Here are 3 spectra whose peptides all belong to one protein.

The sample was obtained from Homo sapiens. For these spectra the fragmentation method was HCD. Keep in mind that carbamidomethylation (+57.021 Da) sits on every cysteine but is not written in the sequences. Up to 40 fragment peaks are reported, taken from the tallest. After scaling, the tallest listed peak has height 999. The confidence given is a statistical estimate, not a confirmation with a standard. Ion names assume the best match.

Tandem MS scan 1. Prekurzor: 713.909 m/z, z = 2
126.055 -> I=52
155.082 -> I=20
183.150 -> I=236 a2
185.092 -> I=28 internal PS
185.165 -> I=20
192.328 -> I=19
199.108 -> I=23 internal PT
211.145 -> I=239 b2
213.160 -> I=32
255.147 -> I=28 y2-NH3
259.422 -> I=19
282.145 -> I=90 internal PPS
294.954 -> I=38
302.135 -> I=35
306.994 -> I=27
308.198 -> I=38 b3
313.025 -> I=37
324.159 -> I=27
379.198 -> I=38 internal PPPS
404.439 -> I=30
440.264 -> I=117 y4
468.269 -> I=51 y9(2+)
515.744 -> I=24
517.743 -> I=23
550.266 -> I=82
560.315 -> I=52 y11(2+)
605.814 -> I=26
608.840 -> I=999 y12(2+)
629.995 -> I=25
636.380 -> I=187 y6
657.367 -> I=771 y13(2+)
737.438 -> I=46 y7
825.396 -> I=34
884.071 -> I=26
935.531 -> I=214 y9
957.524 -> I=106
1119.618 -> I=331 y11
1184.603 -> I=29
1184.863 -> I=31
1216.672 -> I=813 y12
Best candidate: LPPPSPTTPVPAPR 0.99

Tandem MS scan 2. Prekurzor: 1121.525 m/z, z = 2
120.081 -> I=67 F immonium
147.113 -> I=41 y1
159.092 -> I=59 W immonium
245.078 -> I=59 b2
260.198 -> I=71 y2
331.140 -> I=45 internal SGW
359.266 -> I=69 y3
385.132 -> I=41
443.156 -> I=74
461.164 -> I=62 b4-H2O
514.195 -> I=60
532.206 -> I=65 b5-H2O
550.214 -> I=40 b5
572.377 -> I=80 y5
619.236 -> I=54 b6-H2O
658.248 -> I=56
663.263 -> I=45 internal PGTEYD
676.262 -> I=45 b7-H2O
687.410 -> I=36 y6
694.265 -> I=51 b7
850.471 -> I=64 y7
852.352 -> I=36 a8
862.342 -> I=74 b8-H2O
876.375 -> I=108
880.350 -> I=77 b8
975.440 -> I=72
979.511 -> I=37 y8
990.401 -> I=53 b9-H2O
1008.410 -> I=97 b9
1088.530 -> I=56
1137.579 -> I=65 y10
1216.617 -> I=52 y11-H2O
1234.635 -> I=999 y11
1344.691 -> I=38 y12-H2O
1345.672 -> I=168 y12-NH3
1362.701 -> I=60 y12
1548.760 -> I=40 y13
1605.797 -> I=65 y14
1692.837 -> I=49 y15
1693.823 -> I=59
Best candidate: Q(deam)DFSASGWQPGTEYDNVVLK 0.99

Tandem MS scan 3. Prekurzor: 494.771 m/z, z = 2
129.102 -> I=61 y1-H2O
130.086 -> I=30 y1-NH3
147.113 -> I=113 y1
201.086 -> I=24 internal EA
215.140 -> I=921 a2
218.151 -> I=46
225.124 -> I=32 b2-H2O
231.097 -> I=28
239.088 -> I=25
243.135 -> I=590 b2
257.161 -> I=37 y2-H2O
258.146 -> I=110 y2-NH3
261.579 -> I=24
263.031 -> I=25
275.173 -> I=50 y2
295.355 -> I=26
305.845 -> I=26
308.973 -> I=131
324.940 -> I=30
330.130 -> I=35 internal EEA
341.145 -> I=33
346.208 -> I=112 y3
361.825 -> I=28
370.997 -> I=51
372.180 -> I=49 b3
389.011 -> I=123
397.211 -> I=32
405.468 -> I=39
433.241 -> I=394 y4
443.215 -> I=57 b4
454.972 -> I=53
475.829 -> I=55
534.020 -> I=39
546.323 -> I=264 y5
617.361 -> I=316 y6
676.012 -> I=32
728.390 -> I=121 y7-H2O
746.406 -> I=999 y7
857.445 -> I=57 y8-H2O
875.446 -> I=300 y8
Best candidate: LEEAISAQK 0.99

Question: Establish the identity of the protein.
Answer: Docking protein 2 (DOK2, O60496).

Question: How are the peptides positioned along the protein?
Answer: LEEAISAQK (238-246), LPPPSPTTPVPAPR (278-291), QDFSASGWQPGTEYDNVVLK (389-408).

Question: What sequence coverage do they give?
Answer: Residues covered: 43; residues in the protein: 412; coverage: 10%.